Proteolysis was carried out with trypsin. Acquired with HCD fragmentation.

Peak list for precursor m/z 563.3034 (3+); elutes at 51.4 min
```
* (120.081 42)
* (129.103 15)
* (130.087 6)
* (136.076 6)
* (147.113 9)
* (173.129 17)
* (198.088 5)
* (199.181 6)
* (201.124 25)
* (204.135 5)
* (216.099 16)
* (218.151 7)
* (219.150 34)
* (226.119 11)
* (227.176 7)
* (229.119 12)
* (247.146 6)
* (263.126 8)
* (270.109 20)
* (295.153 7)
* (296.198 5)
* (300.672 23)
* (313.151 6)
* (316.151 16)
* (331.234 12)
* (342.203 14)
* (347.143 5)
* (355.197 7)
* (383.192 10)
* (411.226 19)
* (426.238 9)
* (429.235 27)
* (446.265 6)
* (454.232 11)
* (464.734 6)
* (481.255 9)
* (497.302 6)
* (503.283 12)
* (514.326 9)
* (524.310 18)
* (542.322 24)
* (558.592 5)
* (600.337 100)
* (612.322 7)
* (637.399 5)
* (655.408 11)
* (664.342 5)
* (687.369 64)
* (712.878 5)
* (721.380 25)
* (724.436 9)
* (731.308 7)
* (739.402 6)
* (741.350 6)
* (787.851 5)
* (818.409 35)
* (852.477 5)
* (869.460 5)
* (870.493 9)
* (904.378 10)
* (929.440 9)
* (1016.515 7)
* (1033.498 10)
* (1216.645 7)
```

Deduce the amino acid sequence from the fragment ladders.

Converting the precursor at m/z 563.3034 (3+) to neutral mass gives 1686.888 Da.

y ladder from the C-terminus, baseline water + proton = 19.018:
y1 147.113: +128.095 = K
y2 218.151: +71.038 = A
y3 331.234: +113.083 = L/I
y4 446.265: +115.031 = D
y5 503.283: +57.018 = G
y6 600.337: +97.054 = P
y7 687.369: +87.032 = S
y8 818.409: +131.040 = M
y10 1033.498: +215.089 = a gap that could be N + T, or Q + S
Step from the final y ion to the whole peptide (MH+): 654.40 = an unresolved gap

Stepping through the b ions from the N-terminus, beginning from a proton (1.007):
b2 201.124: +200.117 = a gap that could be L/I + S, or T + V
b4 429.235: +228.111 = a gap that could be D + L/I, or E + V, or M + P
b5 542.322: +113.087 = L/I
b6 655.408: +113.086 = L/I
b8 870.493: +215.085 = a gap that could be N + T, or Q + S

Together the steps give <gap 200.117><gap 228.111>LL<gap 215.085>MSPGDLAK, with each open stretch written as its mass. L is written for L/I.

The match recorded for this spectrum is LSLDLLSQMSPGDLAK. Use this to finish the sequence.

200.117 Da is LS, whose residues add up to 200.116.
228.111 Da is LD, whose residues add up to 228.111.
215.085 Da is SQ, whose residues add up to 215.091.
Total: 1686.886 Da calculated, 1686.888 Da from the precursor.

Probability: 0.99
Marked peaks: y1 (147.113) | y2 (218.151) | y3 (331.234) | y4 (446.265) | y5 (503.283) | y6 (600.337) | y6²⁺ (300.672) | y7 (687.369) | y8 (818.409) | y10 (1033.498) | b2 (201.124) | b4 (429.235) | b5 (542.322) | b6 (655.408) | b8 (870.493) | y1-H2O (129.103) | y1-NH3 (130.087) | y9-NH3 (929.440) | y9-H2O²⁺ (464.734) | b3-H2O (296.198) | b4-H2O (411.226) | b5-H2O (524.310) | b6-H2O (637.399) | b8-H2O (852.477) | a2 (173.129) | a5 (514.326) | internal SQ-H2O (198.088) | internal LL-CO (199.181) | internal SQ (216.099) | internal LL (227.176) | internal LD (229.119) | internal PGD (270.109) | internal SLD (316.151) | internal LDL (342.203) | internal PGDL (383.192) | internal PGDLA (454.232)